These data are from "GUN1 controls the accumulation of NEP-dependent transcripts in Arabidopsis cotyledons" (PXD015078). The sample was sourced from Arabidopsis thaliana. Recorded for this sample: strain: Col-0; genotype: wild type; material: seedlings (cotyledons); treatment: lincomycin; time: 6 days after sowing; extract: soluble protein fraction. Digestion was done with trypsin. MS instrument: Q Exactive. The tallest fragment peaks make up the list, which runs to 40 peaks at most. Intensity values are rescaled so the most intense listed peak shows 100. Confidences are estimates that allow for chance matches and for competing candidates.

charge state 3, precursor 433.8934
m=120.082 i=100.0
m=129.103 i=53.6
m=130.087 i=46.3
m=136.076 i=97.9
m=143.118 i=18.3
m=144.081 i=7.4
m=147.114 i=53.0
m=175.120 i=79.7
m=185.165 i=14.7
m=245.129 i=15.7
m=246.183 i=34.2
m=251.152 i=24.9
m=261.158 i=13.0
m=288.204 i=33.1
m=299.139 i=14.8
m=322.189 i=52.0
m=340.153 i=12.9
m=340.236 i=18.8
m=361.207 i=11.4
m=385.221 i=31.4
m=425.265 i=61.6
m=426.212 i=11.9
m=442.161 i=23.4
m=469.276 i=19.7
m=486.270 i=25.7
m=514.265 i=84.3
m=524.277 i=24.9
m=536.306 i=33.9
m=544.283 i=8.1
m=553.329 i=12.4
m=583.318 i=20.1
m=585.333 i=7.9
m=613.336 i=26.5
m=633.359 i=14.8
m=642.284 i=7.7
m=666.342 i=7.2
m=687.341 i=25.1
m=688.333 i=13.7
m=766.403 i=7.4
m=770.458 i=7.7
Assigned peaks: 147.114: y(1) +K; 246.183: y(2) +V; 361.207: y(3) +D; 524.277: y(4) +Y; 687.341: y(5) +Y; 385.221: b(3) +RVE; 514.265: b(4) +E; 613.336: b(5) +V; 129.103: y(1)-H2O; 130.087: y(1)-NH3; 120.082: b(2)-NH3^2+; 486.270: a(4); 442.161: int(YYD); 136.076: imm(Y)
First choice: RVEEVYYDVK
Confidence in the match: confident, 99%
Mods: none | Formula: C59H90N14O19 | Monoisotopic mass: 1298.6507 Da | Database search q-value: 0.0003 | Neutral mass: 1298.658 Da